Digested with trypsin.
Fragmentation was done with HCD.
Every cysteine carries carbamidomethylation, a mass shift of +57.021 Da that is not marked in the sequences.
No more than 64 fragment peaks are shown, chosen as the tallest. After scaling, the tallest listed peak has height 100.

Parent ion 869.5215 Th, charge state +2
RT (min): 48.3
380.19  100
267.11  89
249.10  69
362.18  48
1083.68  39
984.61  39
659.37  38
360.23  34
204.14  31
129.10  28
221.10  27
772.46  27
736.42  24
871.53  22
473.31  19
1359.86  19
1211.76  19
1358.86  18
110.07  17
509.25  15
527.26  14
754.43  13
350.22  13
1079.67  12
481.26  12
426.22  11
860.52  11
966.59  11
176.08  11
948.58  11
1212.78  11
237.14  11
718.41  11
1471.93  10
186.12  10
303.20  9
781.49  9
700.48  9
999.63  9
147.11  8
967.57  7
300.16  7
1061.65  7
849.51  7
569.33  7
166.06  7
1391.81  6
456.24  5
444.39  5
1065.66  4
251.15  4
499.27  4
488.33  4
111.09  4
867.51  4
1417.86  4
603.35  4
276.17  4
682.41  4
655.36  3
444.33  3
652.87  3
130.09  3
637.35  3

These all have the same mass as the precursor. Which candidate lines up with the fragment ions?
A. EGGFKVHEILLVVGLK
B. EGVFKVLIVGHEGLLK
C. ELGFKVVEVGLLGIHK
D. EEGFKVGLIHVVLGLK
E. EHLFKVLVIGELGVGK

Answer: E, EHLFKVLVIGELGVGK. b and y ions with a match: 1 for A, 1 for B, 2 for C, 1 for D and 19 for E.

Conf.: 99%
Peak identities:
ion	m/z
y1	147.11
y2	204.14
y3	303.20
y4	360.23
y5	473.31
y7	659.37
y8	772.46
y9	871.53
y10	984.61
y11	1083.68
y14	1471.93
b2	267.11
b3	380.19
b4	527.26
b5	655.36
b6	754.43
b7	867.51
b8	966.59
b9	1079.67
y1-H2O	129.10
y1-NH3	130.09
y2-H2O	186.12
y11-H2O	1065.66
b2-H2O	249.10
b3-H2O	362.18
b4-H2O	509.25
b5-H2O	637.35
b6-H2O	736.42
b7-H2O	849.51
b8-H2O	948.58
b9-H2O	1061.65
a4	499.27
parent-H2O++	860.52
int HL	251.15
int FK	276.17
int IGE	300.16
int LFKV	488.33
Imm-H	110.07